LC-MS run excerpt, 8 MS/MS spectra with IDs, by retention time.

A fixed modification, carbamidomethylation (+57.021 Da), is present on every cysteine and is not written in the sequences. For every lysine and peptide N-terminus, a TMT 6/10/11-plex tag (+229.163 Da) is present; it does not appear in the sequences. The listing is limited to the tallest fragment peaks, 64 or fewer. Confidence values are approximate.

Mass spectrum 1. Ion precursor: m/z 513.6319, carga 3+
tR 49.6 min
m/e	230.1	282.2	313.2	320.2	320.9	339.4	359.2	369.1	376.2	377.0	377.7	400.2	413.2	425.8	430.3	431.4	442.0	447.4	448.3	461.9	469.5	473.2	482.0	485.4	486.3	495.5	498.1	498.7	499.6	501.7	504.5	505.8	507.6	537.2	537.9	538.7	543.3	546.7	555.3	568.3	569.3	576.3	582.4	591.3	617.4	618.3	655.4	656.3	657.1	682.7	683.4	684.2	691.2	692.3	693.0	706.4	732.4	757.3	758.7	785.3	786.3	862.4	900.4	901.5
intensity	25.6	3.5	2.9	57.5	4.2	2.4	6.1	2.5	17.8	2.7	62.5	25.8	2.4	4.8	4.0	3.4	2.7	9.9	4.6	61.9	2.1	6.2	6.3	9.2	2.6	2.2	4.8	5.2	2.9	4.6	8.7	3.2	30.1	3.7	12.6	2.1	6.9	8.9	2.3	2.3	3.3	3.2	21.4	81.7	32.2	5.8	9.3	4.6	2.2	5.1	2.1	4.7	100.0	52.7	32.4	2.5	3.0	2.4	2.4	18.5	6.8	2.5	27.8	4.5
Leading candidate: EAILEDLQK, carrying a sodium ion in place of a proton (+21.982 Da) at an undetermined site (probable, 90%)
Marked peaks: y_1 at 376.2, y_2 at 504.5, y_3 at 617.4, y_4++ at 377.7, y_6++ at 498.7, y_7++ at 555.3, y_8++ at 591.3, b_2 at 430.3, b_3 at 543.3, b_5 at 785.3, b_6++ at 461.9, y_7-H2O++ or y_7-NH3++ at 546.7, precursor-H2O+++ at 507.6, y_1 M+1 at 377.0, y_3 M+1 at 618.3, b_5 M+1 at 786.3

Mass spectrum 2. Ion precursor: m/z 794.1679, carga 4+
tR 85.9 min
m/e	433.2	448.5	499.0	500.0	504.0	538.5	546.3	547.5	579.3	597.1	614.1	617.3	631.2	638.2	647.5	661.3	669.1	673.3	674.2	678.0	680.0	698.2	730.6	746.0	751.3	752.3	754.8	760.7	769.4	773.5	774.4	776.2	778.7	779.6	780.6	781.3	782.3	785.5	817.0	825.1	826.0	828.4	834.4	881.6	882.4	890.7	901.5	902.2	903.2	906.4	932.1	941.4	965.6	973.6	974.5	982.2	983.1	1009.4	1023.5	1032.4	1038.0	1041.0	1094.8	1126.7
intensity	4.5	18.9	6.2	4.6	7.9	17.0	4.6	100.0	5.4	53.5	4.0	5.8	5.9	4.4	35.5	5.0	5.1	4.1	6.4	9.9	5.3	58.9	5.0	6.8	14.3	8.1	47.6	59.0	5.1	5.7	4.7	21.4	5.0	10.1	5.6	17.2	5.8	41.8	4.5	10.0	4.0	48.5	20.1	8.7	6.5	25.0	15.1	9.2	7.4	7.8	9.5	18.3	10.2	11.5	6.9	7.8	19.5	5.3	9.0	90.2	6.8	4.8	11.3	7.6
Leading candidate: MANAGPNTNGSQFFITTVPTPHLDGK (confident, 99%)
Marked peaks: y_2 at 433.2, y_4 at 661.3, y_6++ at 448.5, y_8++ at 547.5, y_9++ at 597.1, y_10++ at 647.5, y_11++ at 698.2, y_12++ at 754.8, y_13++ at 828.4, y_14++ at 901.5, y_15++ at 965.6, y_18++ at 1094.8, b_3 at 546.3, b_4 at 617.3, b_5 at 674.2, b_13++ at 760.7, b_15++ at 890.7, b_16++ at 941.4, b_13-H2O++ at 751.3, b_14-H2O++ at 825.1, b_15-H2O++ at 881.6, b_16-H2O++ at 932.1, y_21+++ or b_14++ at 834.4

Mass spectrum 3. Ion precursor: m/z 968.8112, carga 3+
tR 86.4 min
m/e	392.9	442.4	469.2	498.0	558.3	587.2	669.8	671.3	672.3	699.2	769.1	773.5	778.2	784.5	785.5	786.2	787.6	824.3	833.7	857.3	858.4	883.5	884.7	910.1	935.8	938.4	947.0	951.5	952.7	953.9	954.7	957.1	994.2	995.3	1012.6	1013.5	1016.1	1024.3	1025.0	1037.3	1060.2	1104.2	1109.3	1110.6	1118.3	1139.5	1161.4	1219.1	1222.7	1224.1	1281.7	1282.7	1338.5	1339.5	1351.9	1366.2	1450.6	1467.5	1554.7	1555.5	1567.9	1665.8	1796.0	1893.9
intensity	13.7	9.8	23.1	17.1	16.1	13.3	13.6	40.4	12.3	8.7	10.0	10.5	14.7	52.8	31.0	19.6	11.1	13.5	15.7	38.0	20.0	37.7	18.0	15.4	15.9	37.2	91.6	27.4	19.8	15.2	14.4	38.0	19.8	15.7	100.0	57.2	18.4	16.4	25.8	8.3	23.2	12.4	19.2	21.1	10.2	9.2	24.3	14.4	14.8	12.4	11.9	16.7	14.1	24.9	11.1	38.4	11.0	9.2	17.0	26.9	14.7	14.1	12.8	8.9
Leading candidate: TVAGIIVEPIQSEGGDN(+0.98)HASDDFFR (probable, 90%)
Marked peaks: y_3 at 469.2, y_5 at 699.2, y_7 at 857.3, y_8 at 994.2, y_9 at 1109.3, y_12 at 1338.5, y_12++ at 669.8, y_13 at 1467.5, y_14 at 1554.7, y_14++ at 778.2, y_17++ at 947.0, b_4 at 558.3, b_5 at 671.3, b_6 at 784.5, b_7 at 883.5, b_7++ at 442.4, b_8 at 1012.6, b_10 at 1222.7, b_16 at 1796.0, b_18++ at 1025.0, b_19++ at 1060.2, b_21++ at 1161.4, b_22++ at 1219.1, b_5 M+1 at 672.3, b_6 M+1 at 785.5, y_7 M+1 at 858.4, y_8 M+1 at 995.3, b_8 M+1 at 1013.5

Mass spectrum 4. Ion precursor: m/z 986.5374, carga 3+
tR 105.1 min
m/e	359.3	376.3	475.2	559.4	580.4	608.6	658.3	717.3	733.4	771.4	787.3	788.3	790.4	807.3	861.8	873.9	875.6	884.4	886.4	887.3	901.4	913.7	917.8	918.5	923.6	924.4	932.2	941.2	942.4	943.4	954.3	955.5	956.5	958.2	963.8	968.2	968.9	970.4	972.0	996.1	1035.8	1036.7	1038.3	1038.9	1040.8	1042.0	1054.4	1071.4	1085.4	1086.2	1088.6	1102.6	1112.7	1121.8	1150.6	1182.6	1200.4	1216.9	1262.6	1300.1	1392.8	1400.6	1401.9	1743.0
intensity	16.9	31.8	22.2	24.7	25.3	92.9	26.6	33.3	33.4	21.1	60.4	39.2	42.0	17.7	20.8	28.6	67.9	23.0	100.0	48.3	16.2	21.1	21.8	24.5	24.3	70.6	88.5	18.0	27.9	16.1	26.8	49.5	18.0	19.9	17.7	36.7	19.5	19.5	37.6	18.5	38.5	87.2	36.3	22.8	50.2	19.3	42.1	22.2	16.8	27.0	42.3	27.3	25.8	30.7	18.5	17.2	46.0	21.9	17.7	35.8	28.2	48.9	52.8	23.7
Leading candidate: ETVVEVPQ(+0.98)VTWEDIGGLEDVKR (probable, 85%)
Marked peaks: y_5 at 875.6, y_8 at 1102.6, y_9++ at 608.6, y_13++ at 873.9, y_14++ at 923.6, y_16++ at 1036.7, y_17++ at 1086.2, y_18++ at 1150.6, y_19++ at 1200.4, y_21++ at 1300.1, b_1 at 359.3, b_3 at 559.4, b_4 at 658.3, b_5 at 787.3, b_6 at 886.4, b_8 at 1112.7, b_13 at 1743.0, y_6-H2O at 970.4, b_5 M+1 at 788.3, b_6 M+1 at 887.3

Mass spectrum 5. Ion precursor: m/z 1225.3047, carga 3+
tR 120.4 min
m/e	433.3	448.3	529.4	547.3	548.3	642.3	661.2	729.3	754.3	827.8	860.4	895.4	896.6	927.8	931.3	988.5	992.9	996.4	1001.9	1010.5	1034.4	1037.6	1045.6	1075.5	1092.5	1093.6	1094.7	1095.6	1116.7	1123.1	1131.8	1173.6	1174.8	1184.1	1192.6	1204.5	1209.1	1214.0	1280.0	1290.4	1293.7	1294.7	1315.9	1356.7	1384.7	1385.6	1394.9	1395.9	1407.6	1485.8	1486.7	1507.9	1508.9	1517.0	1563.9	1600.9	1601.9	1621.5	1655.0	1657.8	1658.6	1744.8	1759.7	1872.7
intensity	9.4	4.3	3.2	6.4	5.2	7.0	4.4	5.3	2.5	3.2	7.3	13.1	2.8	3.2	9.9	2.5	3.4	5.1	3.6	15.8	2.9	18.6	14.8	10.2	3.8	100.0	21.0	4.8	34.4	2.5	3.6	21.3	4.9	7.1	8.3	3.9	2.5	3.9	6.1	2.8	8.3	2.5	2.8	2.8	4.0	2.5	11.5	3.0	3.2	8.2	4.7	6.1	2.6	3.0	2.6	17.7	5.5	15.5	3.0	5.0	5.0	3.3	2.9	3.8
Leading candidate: EGLLSMANAGPNTN(+0.98)GSQFFITTVPTPHLDGK (probable, 90%) or EGLLSMANAGPN(+0.98)TNGSQFFITTVPTPHLDGK (unlikely, 10%)
Marked peaks, taking the likeliest candidate: y_2 at 433.3, y_4 at 661.2, y_6 at 895.4, y_6++ at 448.3, y_7 at 996.4, y_8 at 1093.6, y_8++ at 547.3, y_9 at 1192.6, y_10 at 1293.7, y_11 at 1394.9, y_13 at 1655.0, y_17++ at 1037.6, y_25++ at 1407.6, y_27++ at 1517.0, y_30++ at 1658.6, b_3 at 529.4, b_4 at 642.3, b_5 at 729.3, b_6 at 860.4, b_7 at 931.3, b_8 at 1045.6, b_9 at 1116.7, b_10 at 1173.6, b_12 at 1384.7, b_13 at 1485.8, b_14 at 1600.9, b_15 at 1657.8, b_16 at 1744.8, b_17 at 1872.7, b_18++ at 1010.5, b_28++ at 1563.9, b_29++ at 1621.5, a_12 at 1356.7, y_8 M+1 at 1094.7, y_10 M+1 at 1294.7, b_12 M+1 at 1385.6, y_11 M+1 at 1395.9, b_13 M+1 at 1486.7, b_14 M+1 at 1601.9

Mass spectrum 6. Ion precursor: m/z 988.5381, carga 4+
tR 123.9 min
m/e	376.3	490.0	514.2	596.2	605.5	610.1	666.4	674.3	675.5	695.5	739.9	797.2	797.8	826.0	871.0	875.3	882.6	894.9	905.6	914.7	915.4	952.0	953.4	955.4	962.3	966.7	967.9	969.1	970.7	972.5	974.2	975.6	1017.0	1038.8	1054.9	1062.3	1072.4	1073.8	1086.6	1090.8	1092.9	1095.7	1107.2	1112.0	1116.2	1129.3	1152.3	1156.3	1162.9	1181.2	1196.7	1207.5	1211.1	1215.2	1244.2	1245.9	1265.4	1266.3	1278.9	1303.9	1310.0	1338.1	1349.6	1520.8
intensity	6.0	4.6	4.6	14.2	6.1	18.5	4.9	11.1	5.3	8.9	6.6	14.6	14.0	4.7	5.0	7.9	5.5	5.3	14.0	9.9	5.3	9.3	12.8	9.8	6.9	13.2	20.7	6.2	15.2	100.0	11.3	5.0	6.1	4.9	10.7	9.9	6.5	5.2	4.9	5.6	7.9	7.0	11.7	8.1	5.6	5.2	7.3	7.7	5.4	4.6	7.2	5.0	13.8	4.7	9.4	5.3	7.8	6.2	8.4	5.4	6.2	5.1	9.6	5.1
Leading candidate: IKENFQIFDFSLTEEEM(+15.99)KDIDALNK picked at isotope +1 (confident, 99%)
Marked peaks: y_1 at 376.3, y_4 at 674.3, y_10++ at 826.0, y_12++ at 955.4, y_14++ at 1062.3, b_5 at 1090.8, b_6++ at 610.1, b_7++ at 666.4, b_8++ at 739.9, b_9++ at 797.8, b_10++ at 871.0, b_11++ at 914.7, b_16++ at 1215.2, b_20+++ at 1054.9, b_18-H2O+++ at 972.5, y_19-H2O+++ or b_11-H2O++ at 905.6

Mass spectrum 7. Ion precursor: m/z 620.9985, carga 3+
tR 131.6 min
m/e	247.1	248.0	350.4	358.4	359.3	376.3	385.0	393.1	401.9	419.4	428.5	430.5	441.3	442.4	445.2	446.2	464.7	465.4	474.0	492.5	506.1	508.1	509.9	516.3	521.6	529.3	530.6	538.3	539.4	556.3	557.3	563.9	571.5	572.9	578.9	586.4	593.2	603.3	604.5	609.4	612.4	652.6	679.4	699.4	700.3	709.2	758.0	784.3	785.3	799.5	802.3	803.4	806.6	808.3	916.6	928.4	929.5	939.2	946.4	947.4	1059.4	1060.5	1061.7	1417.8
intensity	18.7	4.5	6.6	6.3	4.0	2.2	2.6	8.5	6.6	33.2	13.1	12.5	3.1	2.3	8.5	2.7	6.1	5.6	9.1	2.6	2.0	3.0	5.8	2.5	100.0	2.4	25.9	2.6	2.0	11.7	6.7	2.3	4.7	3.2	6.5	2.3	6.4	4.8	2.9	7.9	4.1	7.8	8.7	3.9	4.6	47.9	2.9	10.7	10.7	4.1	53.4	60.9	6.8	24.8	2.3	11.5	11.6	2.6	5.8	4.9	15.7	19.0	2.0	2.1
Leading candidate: LVEQCSLPFLPTPM (confident, 99%)
Marked peaks: y_2 at 247.1, y_4 at 445.2, y_7 at 802.3, b_3 at 571.5, b_4 at 699.4, b_5++ at 430.5, b_6 at 946.4, b_6++ at 474.0, b_7 at 1059.4, b_7++ at 530.6, b_8++ at 578.9, b_10++ at 709.2, b_12++ at 808.3, y_7-H2O at 784.3, b_6-H2O at 928.4, b_6-NH3 at 929.5, b_7-H2O++ at 521.6, y_4 M+1 at 446.2

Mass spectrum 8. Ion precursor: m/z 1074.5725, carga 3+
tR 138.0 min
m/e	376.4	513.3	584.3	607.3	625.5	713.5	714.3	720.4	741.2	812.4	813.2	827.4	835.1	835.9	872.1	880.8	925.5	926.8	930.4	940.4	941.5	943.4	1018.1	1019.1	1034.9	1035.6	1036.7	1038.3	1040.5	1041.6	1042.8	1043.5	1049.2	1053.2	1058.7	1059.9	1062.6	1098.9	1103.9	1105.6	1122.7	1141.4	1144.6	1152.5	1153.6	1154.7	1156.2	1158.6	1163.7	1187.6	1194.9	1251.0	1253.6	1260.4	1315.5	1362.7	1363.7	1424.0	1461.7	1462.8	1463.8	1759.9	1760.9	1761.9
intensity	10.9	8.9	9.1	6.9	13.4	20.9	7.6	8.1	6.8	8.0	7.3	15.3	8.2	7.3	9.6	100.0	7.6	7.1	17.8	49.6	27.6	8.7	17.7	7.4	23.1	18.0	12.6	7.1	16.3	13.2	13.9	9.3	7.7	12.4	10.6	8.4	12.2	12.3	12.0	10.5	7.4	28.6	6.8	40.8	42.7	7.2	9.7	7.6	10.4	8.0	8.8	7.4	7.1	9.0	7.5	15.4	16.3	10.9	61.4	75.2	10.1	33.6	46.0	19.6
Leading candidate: SFFSELPDPLVPYSMQIDLVEAHK picked at isotope +1 (probable, 85%) or SFFSELPDPLVPYSMQ(+0.98)IDLVEAHK (unlikely, 10%)
Marked peaks, taking the likeliest candidate: y_1 at 376.4, y_2 at 513.3, y_3 at 584.3, y_4 at 713.5, y_5 at 812.4, y_6 at 925.5, y_7 at 1040.5, y_8 at 1153.6, y_13 at 1759.9, y_13++ at 880.8, y_14++ at 930.4, y_18++ at 1141.4, b_5 at 827.4, b_6 at 940.4, b_8 at 1152.5, b_9++ at 625.5, b_10 at 1362.7, b_11 at 1461.7, y_16++ or b_16++ at 1034.9, y_4 M+1 at 714.3, b_6 M+1 at 941.5, y_7 M+1 at 1041.6, y_8 M+1 at 1154.7, b_10 M+1 at 1363.7

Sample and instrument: Biological source: Mus musculus. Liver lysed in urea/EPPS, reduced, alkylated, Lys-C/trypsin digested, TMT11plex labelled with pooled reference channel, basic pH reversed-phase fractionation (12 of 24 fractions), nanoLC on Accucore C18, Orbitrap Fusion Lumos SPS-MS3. Experimental condition: material: liver; strain: Collaborative Cross inbred strains (mixed); mixed: 10 Collaborative Cross mice of both sexes plus pooled reference channel. Digestion enzyme: trypsin. Recorded with CID fragmentation (instrument: Orbitrap Fusion Lumos). Low-resolution MS/MS; allow 0.5 m/z on fragment masses.